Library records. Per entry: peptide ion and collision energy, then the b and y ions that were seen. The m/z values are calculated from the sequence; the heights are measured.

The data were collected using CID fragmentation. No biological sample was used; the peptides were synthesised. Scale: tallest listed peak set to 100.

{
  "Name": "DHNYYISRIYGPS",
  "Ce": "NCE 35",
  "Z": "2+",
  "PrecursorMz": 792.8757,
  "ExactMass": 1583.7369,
  "ions": [[253.09, 32.0, "b2"], [260.12, 18.9, "y3"], [367.14, 22.4, "b3"], [390.21, 1.5, "y7²⁺"], [423.19, 25.5, "y4"], [447.19, 1.0, "b7²⁺"], [525.24, 22.4, "b8²⁺"], [530.20, 36.2, "b4"], [536.27, 12.1, "y5"], [581.79, 54.5, "b9²⁺"], [663.32, 91.8, "b10²⁺"], [666.83, 6.0, "y11²⁺"], [691.83, 30.8, "b11²⁺"], [692.37, 43.1, "y6"], [693.26, 53.7, "b5"], [735.36, 41.9, "y12²⁺"], [740.35, 44.8, "b12²⁺"], [779.40, 67.8, "y7"], [806.35, 32.4, "b6"], [892.49, 67.3, "y8"], [893.38, 31.7, "b7"], [1049.48, 28.1, "b8"], [1055.55, 100.0, "y9"], [1162.56, 82.7, "b9"], [1218.62, 50.3, "y10"], [1325.63, 71.0, "b10"], [1332.66, 70.3, "y11"], [1382.65, 37.0, "b11"]]
}

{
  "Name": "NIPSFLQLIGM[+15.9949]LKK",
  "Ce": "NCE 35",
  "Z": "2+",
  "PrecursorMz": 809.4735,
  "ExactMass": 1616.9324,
  "ions": [[228.13, 0.1, "b2"], [275.21, 0.4, "y2"], [325.19, 0.2, "b3"], [388.29, 0.6, "y3"], [412.22, 0.1, "b4"], [530.33, 0.2, "y9²⁺"], [535.33, 0.8, "y4"], [559.29, 0.6, "b5"], [592.35, 4.6, "y5"], [603.87, 0.7, "y10²⁺"], [647.38, 0.5, "y11²⁺"], [672.37, 1.3, "b6"], [695.91, 100.0, "y12²⁺"], [705.43, 2.2, "y6"], [736.42, 0.1, "b13²⁺"], [752.45, 1.7, "y13²⁺"], [800.43, 5.5, "b7"], [818.52, 1.3, "y7"], [913.51, 1.2, "b8"], [946.58, 2.4, "y8"], [1026.60, 2.0, "b9"], [1059.66, 2.3, "y9"], [1083.62, 0.4, "b10"], [1206.73, 0.9, "y10"], [1230.66, 0.7, "b11"], [1293.76, 0.9, "y11"], [1343.74, 1.0, "b12"], [1390.81, 11.0, "y12"], [1471.83, 1.0, "b13"], [1503.90, 0.1, "y13"]]
}

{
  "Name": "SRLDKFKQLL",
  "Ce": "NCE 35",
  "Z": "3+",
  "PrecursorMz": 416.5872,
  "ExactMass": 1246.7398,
  "ions": [[132.10, 6.4, "y1"], [179.12, 0.1, "b3²⁺"], [236.63, 0.6, "b4²⁺"], [244.14, 2.2, "b2"], [245.19, 2.8, "y2"], [251.17, 0.1, "y4²⁺"], [300.68, 1.2, "b5²⁺"], [324.71, 6.8, "y5²⁺"], [373.24, 8.0, "y3"], [374.21, 5.6, "b6²⁺"], [438.26, 6.3, "b7²⁺"], [472.25, 16.6, "b4"], [501.34, 5.0, "y4"], [502.81, 14.1, "y8²⁺"], [558.83, 100.0, "b9²⁺"], [580.86, 0.1, "y9²⁺"], [600.35, 7.0, "b5"], [648.41, 5.4, "y5"], [747.41, 0.8, "b6"], [776.50, 0.1, "y6"], [875.51, 0.7, "b7"], [891.53, 0.1, "y7"], [1003.57, 0.1, "b8"], [1004.61, 0.1, "y8"]]
}

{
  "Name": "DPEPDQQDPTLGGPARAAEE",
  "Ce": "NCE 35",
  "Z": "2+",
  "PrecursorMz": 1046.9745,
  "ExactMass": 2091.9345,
  "ions": [[342.13, 2.5, "b3"], [348.14, 0.1, "y3"], [419.18, 0.5, "y4"], [439.18, 2.5, "b4"], [536.28, 0.4, "y11²⁺"], [554.21, 3.7, "b5"], [575.28, 4.2, "y5"], [642.31, 0.1, "y13²⁺"], [646.32, 0.7, "y6"], [682.27, 3.5, "b6"], [706.34, 0.2, "y14²⁺"], [743.37, 7.8, "y7"], [770.37, 2.4, "y15²⁺"], [800.39, 10.9, "y8"], [810.33, 11.7, "b7"], [827.89, 0.6, "y16²⁺"], [837.89, 5.4, "b16²⁺"], [857.41, 35.8, "y9"], [873.41, 6.5, "b17²⁺"], [876.41, 100.0, "y17²⁺"], [908.93, 19.9, "b18²⁺"], [925.35, 34.8, "b8"], [940.93, 4.7, "y18²⁺"], [970.50, 8.7, "y10"], [973.45, 33.0, "b19²⁺"], [989.46, 14.5, "y19²⁺"], [1022.41, 1.5, "b9"], [1071.54, 2.1, "y11"], [1123.45, 2.5, "b10"], [1168.60, 84.5, "y12"], [1236.54, 12.4, "b11"], [1283.62, 19.6, "y13"], [1293.56, 4.1, "b12"], [1350.58, 2.8, "b13"], [1411.68, 5.7, "y14"], [1447.63, 0.1, "b14"], [1518.67, 1.8, "b15"], [1539.74, 6.5, "y15"], [1654.77, 1.4, "y16"], [1674.77, 1.5, "b16"], [1745.81, 0.3, "b17"], [1751.82, 9.2, "y17"], [1816.85, 0.4, "b18"], [1880.86, 0.7, "y18"]]
}

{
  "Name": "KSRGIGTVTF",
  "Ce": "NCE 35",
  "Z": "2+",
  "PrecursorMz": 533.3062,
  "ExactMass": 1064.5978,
  "ions": [[166.09, 8.1, "y1"], [216.13, 0.6, "b2"], [267.13, 32.4, "y2"], [271.67, 0.3, "b5²⁺"], [300.18, 0.7, "b6²⁺"], [350.71, 5.3, "b7²⁺"], [366.20, 2.1, "y3"], [372.24, 4.5, "b3"], [400.24, 30.8, "b8²⁺"], [429.26, 12.1, "b4"], [450.77, 100.0, "b9²⁺"], [467.25, 1.6, "y4"], [469.26, 0.6, "y9²⁺"], [524.27, 29.3, "y5"], [542.34, 8.0, "b5"], [599.36, 4.6, "b6"], [637.36, 0.6, "y6"], [694.38, 1.7, "y7"], [700.41, 6.9, "b7"], [799.48, 48.0, "b8"], [850.48, 2.2, "y8"], [900.53, 5.1, "b9"], [937.51, 15.2, "y9"]]
}